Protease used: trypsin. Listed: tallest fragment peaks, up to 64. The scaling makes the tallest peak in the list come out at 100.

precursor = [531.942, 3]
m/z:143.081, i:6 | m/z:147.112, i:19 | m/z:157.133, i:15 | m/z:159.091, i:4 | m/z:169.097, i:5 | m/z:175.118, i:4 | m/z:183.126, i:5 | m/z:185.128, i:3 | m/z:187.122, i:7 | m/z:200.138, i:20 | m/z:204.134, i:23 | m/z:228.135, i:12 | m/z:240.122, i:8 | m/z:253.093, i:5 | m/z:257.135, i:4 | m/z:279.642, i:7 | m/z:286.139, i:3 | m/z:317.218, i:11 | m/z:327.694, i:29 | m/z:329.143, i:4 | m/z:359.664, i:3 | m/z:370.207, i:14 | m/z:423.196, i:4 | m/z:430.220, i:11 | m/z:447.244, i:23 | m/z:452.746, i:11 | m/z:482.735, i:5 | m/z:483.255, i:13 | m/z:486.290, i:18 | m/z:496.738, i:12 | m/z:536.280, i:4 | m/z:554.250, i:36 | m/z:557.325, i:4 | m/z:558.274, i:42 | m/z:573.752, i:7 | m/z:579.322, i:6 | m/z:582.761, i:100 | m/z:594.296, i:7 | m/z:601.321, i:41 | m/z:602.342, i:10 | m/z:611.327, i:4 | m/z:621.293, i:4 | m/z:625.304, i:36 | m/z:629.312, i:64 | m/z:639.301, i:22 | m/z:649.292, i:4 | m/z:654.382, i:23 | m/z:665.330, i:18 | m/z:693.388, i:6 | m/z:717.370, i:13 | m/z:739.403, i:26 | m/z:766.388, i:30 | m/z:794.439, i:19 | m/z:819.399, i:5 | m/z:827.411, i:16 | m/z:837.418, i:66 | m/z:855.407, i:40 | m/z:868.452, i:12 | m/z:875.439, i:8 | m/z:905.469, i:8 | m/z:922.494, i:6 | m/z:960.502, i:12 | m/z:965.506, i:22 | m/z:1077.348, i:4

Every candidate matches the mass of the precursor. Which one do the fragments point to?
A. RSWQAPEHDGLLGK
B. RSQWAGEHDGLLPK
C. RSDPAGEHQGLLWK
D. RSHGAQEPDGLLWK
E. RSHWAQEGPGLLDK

Answer: A
Matching the b and y ions to the spectrum gives 18 for A, 6 for B, 1 for C, 1 for D and 2 for E.

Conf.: almost certain, 99%
Peak labels: 147.112 -> y1; 159.091 -> immonium W; 169.097 -> internal AP; 204.134 -> y2; 253.093 -> internal HD; 279.642 -> b4²⁺; 286.139 -> internal DGL; 317.218 -> y3; 370.207 -> y7²⁺; 423.196 -> internal HDGL; 430.220 -> b3; 483.255 -> y9²⁺; 496.738 -> b8²⁺; 554.250 -> b9²⁺; 558.274 -> b4; 573.752 -> b10-H2O²⁺; 582.761 -> b10²⁺; 601.321 -> a5; 602.342 -> y6; 629.312 -> b5; 639.301 -> b11²⁺; 649.292 -> internal PEHDGL; 739.403 -> y7; 827.411 -> a7; 855.407 -> b7; 868.452 -> y8; 965.506 -> y9